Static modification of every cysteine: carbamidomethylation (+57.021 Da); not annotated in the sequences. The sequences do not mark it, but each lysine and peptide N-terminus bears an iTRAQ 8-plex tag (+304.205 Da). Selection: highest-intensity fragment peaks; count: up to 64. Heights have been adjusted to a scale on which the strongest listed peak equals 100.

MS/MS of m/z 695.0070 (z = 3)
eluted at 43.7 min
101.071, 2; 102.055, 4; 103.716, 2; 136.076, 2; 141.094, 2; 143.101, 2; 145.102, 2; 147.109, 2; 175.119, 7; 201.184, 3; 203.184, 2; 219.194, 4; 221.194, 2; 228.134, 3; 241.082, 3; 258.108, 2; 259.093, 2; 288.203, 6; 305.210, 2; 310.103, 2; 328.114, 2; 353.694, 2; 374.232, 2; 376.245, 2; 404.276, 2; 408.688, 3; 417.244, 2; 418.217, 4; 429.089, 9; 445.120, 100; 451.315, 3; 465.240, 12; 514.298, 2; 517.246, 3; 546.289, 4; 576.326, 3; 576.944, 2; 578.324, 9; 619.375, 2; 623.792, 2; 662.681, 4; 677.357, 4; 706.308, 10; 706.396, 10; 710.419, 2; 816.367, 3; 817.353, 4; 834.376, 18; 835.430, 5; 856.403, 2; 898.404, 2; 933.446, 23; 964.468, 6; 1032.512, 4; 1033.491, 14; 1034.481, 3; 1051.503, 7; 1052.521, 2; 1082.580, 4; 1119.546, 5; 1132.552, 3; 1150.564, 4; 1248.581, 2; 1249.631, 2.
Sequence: CLQEESVVQCEELR (near certain)
Modifications: only the fixed ones; Chemical formula: C78[13C]7H143N24[15N]O31S2; Calculated monoisotopic mass: 2082.0028 Da; Precursor mass error: -1.8 ppm; Share of listed intensity explained: 51%; Bond coverage: 13 of 13; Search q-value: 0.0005; From protein: GRIP and coiled-coil domain-containing protein 2 (Gcc2, D3ZZL9); Measured neutral mass: 2081.999 Da; Residues whose order the peaks leave open: none
Marked peaks:
* 175.119 = y1 +R
* 288.203 = y2 +L
* 417.244 = y3 +E
* 546.289 = y4 +E
* 706.308 = y5 +C
* 834.376 = y6 +Q
* 933.446 = y7 +V
* 1032.512 = y8 +V
* 1119.546 = y9 +S
* 1248.581 = y10 +E
* 465.240 = b1 +C
* 578.324 = b2 +L
* 706.396 = b3 +Q
* 835.430 = b4 +E
* 964.468 = b5 +E
* 1051.503 = b6 +S
* 1150.564 = b7 +V
* 1249.631 = b8 +V
* 816.367 = y6-H2O
* 817.353 = y6-NH3
* 408.688 = y6-H2O++
* 1033.491 = b6-H2O
* 1034.481 = b6-NH3
* 1132.552 = b7-H2O
* 228.134 = int. VQ
* 241.082 = int. EE-H2O
* 258.108 = int. QE
* 259.093 = int. EE
* 101.071 = imm Q
* 102.055 = imm E
* 305.210 = whole tag
* 1052.521 = b6 iso1

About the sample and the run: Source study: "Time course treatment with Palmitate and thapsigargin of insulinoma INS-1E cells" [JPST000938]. The analysed material came from Rattus rattus. Recorded for this sample: material: INS-1E insulinoma cells; strain: INS-1E. Proteins were digested with trypsin. Fragmentation: HCD; instrument: LTQ Orbitrap Velos.